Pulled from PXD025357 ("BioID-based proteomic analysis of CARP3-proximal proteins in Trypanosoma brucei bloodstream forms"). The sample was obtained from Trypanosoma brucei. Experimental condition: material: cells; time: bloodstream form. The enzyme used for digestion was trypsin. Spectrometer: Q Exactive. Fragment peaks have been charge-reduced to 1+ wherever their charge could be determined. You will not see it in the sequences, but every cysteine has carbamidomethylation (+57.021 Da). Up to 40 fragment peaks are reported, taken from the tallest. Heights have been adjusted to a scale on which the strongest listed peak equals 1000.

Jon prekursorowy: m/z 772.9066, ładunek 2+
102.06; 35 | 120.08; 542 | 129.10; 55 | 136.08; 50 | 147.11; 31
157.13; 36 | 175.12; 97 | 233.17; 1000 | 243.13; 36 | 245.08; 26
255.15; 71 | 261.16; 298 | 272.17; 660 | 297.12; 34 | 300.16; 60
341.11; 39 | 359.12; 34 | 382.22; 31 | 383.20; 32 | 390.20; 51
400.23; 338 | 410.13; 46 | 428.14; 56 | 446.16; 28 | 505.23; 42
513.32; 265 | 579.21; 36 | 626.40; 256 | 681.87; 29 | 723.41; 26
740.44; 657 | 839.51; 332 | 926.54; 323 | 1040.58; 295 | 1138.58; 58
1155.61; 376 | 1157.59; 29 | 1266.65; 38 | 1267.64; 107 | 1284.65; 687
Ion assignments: 175.12 (y1 +R); 272.17 (y2 +P); 400.23 (y3 +Q); 513.32 (y4 +L); 626.40 (y5 +L); 740.44 (y6 +N); 839.51 (y7 +V); 926.54 (y8 +S); 1040.58 (y9 +N); 1155.61 (y10 +D); 1284.65 (y11 +E); 261.16 (b2 +FI); 390.20 (b3 +E); 505.23 (b4 +D); 255.15 (y2-NH3); 382.22 (y3-H2O); 383.20 (y3-NH3); 723.41 (y6-NH3); 1138.58 (y10-NH3); 1266.65 (y11-H2O); 1267.64 (y11-NH3); 233.17 (a2); 243.13 (int IE); 245.08 (int ED); 341.11 (int EDN-H2O); 359.12 (int EDN); 446.16 (int EDNS); 102.06 (E immonium); 120.08 (F immonium)
Proposed peptide: FIEDNSVNLLQPR (0.99)
Modified residues: none | Molecular formula: C68H109N19O22 | Theoretical neutral mass: 1543.7995 Da | Share of listed intensity explained: 94% | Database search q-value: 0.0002 | From protein: 3-methylcrotonyl-CoA carboxylase, putative (Tb08.10K10.840, Q57YQ4) | Residues: 461-473 | Protein's organism: Trypanosoma brucei